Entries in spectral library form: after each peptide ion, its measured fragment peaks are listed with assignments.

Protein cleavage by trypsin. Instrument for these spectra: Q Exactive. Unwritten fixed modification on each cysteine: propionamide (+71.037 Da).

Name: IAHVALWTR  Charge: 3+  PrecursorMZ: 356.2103
[
110.072|0.659 "immonium H"
116.071|0.059
120.081|0.170
129.103|0.079
130.065|0.238
130.087|0.055
132.081|0.114
136.075|0.063
136.087|0.091
138.066|0.060
144.078|0.063
147.113|0.094
157.133|0.162 "a2"
158.093|0.091 "y1-NH3"
159.092|0.761 "immonium W"
166.061|0.134
170.060|0.128
175.119|0.584 "y1"
181.109|0.194 "internal-AH-CO"
183.149|0.073
185.129|0.062 "b2"
187.087|0.076
192.077|0.209
199.181|0.160
209.104|0.789 "internal-AH"
209.138|0.192 "internal-HV-CO"
211.146|0.051
218.442|0.056
223.114|0.245 "y3-NH3++"
227.176|0.062
232.141|0.053
232.653|0.160
237.135|0.164 "internal-HV"
249.185|0.094
259.140|0.153 "y2-NH3"
260.196|0.052
276.167|0.721 "y2"
285.010|0.048
286.010|0.110
290.162|0.137
300.196|0.054
308.172|0.364 "internal-AHV"
322.188|0.750 "b3"
336.166|0.089
348.205|0.056
379.209|0.227 "internal-AHVA"
390.250|0.048
393.261|0.070 "a4"
407.204|0.077
416.261|0.080
421.257|0.261 "b4"
428.193|0.063
441.750|0.116 "y7++"
444.235|0.048 "y3-H2O"
445.220|0.086 "y3-NH3"
462.246|1.000 "y3"
464.306|0.115
492.293|0.378 "b5"
529.347|0.088
575.331|0.247 "y4"
599.375|0.065
605.375|0.055 "b6"
646.368|0.467 "y5"
745.436|0.552 "y6"
]
Confidence in the match: confident, 99%